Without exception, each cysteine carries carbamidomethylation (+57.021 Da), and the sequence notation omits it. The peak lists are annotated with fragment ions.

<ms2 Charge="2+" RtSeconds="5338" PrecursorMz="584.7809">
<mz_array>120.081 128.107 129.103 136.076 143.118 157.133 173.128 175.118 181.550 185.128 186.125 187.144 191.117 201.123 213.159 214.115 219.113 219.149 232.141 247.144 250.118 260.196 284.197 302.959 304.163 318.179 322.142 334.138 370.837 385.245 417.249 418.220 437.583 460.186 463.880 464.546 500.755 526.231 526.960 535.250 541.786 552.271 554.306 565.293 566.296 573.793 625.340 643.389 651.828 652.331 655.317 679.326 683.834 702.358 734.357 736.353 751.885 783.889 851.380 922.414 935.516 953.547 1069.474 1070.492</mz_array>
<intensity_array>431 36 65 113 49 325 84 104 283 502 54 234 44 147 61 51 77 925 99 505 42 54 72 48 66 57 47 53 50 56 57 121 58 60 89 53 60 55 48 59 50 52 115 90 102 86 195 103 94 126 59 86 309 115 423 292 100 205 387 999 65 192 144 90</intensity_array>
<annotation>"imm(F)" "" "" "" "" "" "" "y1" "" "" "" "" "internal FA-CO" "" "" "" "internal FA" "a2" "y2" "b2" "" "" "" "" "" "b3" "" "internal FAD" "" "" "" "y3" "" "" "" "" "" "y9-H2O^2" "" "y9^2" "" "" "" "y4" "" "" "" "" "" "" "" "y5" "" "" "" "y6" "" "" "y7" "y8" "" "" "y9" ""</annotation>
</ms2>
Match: VFADGNFWGR, very high
PTMs: none
Formula: C55H73N15O14
Calculated mass: 1167.5461 Da
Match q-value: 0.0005
From protein: Ornithine aminotransferase, mitochondrial (Oat, P29758)
Species: Mus musculus
Neutral mass: 1167.547 Da
Order not fixed by the main ion series: none

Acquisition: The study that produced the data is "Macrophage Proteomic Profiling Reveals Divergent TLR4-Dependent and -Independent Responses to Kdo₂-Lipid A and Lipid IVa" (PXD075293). Sample origin: Mus musculus. Conditions of this sample: strain: immortalized bone-marrow-derived macrophages (iBMDM); material: cells; genotype: wild type; treatment: Pam3CSK4 priming then transfected Kdo2-lipid A (double stimulation); time: 6 h priming then 24 h transfection. Digestion: trypsin. Peptides were fragmented with HCD and the spectra were recorded on LTQ Orbitrap Elite.